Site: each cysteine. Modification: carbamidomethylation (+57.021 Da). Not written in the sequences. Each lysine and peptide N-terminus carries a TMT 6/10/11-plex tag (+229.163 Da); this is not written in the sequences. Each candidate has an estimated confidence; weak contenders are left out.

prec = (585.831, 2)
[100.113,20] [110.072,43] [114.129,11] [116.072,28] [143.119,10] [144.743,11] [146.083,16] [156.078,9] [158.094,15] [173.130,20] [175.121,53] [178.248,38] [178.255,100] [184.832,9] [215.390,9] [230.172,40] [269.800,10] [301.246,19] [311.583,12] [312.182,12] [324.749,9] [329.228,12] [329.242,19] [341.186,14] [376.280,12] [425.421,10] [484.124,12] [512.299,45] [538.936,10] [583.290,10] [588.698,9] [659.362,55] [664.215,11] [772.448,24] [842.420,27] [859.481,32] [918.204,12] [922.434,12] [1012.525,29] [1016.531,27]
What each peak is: 175.121 -> y1, 312.182 -> y2, 512.299 -> y4, 842.420 -> y8, 329.242 -> b1, 659.362 -> b5, 772.448 -> b6, 859.481 -> b7, 158.094 -> y1-17, 301.246 -> a1, 110.072 -> imm. H, 230.172 -> tag ion
Peptide candidates:
* VASGDLSHR (99%)
Chemical formula: C46[13C]4H84N15[15N]O16 | Calculated monoisotopic mass: 1169.6356 Da | Backbone bonds with an ion: 5 of 8 | Protein match: AMMECR1 domain protein (Dhaf_2680, B8FW94) | Location: 162-170 | Protein's organism: Desulfitobacterium hafniense | Observed mass: 1169.647 Da | Specificity: one end was not made by the enzyme | Residues whose order the peaks leave open: A2-D5

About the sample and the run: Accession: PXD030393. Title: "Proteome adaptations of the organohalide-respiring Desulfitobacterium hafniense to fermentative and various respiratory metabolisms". This one is from Desulfitobacterium hafniense DCB-2. The sample: strain: DCB-2; material: cells; extract: OFF-Gel peptide fraction; fraction: 10. The proteins were cleaved with trypsin. Instrument: Orbitrap Fusion Lumos (fragmentation by HCD).